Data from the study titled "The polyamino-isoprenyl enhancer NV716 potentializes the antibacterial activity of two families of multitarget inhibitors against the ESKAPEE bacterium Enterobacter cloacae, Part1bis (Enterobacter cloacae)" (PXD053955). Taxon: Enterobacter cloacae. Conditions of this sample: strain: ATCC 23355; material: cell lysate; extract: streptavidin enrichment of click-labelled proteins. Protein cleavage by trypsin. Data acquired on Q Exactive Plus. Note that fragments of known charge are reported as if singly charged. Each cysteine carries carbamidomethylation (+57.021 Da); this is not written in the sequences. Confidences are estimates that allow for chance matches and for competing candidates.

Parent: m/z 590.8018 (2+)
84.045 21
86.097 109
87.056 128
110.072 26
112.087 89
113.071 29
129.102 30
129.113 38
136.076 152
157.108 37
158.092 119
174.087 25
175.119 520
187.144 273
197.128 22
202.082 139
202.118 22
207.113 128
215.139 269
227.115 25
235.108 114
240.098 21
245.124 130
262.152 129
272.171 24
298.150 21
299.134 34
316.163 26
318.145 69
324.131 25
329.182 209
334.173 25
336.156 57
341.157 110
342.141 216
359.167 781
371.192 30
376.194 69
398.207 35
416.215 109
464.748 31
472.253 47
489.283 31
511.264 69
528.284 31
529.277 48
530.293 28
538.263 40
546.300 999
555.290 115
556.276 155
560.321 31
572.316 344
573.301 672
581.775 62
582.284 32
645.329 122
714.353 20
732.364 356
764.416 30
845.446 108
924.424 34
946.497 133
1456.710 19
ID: YATLSGTNTPR, very strong, 99%
Modifications: none
Matched intensity: 30%
Cleavages seen: 6 of 10
Neutral mass: 1179.589 Da
Fragment assignments:
mz,ion
175.119,y(1)
272.171,y(2)
645.329,y(6)
732.364,y(7)
845.446,y(8)
946.497,y(9)
235.108,b(2)
336.156,b(3)
157.108,y(1)-H2O
158.092,y(1)-NH3
714.353,y(7)-H2O
464.748,y(9)-H2O²⁺
318.145,b(3)-H2O
207.113,a(2)
582.284,parent-NH3²⁺
86.097,immonium L/I
87.056,immonium N
112.087,immonium R-NH3
129.113,immonium R
136.076,immonium Y